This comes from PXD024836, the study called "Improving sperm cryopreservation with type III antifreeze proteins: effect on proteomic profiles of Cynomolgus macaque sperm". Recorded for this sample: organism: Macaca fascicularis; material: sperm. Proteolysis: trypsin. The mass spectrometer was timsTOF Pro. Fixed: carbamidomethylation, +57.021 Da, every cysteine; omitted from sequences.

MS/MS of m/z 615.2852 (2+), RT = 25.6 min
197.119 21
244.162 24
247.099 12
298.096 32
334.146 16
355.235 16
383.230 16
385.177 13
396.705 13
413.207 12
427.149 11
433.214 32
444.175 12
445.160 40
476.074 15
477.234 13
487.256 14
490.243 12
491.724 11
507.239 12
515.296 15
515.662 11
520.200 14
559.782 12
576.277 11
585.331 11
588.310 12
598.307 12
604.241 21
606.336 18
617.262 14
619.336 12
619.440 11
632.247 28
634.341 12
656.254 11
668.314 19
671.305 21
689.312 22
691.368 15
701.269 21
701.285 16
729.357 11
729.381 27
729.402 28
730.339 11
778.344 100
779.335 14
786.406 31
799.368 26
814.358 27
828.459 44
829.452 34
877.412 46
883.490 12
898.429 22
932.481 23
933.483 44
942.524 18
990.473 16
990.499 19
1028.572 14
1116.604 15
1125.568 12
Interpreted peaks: 244.162 is y_2; 932.481 is y_9; 298.096 is b_2; 445.160 is b_3; 701.285 is b_6; 814.358 is b_7; 427.149 is b_3-18
First choice: CHFAQGIGDPK
ID confidence: 40%
Neutral mass: 1228.556 Da